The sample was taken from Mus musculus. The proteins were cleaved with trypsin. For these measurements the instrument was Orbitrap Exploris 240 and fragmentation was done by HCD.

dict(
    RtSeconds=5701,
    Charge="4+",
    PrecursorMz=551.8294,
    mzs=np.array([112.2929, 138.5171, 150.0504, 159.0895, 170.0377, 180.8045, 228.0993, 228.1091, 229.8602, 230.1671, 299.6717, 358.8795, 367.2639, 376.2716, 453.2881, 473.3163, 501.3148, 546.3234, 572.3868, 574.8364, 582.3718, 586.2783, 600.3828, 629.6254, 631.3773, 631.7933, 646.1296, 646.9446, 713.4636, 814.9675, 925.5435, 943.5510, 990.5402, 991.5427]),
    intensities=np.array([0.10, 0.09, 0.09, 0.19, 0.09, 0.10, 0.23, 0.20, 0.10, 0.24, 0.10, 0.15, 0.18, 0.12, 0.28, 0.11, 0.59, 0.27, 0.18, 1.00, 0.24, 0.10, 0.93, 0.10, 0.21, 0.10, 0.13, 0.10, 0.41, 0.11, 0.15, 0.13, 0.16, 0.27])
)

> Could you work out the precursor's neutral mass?
2203.288 Da, i.e. (m/z − 1.00728) × 4.

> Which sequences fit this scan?
(+229.16)-IASVIETLGWGDK(+229.16)K(+229.16) (confidence 0.99)

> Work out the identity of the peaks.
[(376.2716, "y_1 +K(+229.16)"), (367.2639, "y_2++ +K(+229.16)"), (453.2881, "y_4++ +GD"), (546.3234, "y_5++ +W"), (574.8364, "y_6++ +G"), (631.3773, "y_7++ +L"), (501.3148, "b_3 +(+229.16)-IAS"), (600.3828, "b_4 +V"), (713.4636, "b_5 +I"), (943.5510, "b_7 +ET"), (582.3718, "b_4-H2O"), (925.5435, "b_7-H2O"), (473.3163, "a_3"), (572.3868, "a_4"), (159.0895, "imm(W)"), (230.1671, "whole tag")]

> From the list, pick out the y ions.
y1, y2, y4, y5, y6 and y7.

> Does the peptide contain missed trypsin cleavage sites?
The number of missed sites is 1: after K13.

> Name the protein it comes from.
PNMA family member 8B (Pnma8b, G3X9N3), residues 372 to 385.